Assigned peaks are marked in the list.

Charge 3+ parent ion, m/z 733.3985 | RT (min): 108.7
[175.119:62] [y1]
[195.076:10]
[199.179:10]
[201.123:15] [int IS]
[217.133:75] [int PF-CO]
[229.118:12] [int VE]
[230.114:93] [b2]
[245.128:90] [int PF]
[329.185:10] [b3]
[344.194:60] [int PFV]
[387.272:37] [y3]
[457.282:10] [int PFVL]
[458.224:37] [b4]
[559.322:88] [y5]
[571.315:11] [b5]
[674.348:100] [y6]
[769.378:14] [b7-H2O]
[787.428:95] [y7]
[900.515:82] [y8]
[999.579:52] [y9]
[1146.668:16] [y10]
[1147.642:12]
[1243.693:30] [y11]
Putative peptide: TQVEISEPAPFVLIDGDVLR - moderate, 75%; alternatively TQVELSEPAPFVLIDGDVLR - very low, 25%
Measured neutral mass: 2197.174 Da

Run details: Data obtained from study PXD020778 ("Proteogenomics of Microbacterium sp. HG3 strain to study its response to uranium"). Biological source: Microbacterium sp. Experimental condition: strain: HG3. Digestion enzyme: trypsin. MS instrument: Q Exactive HF.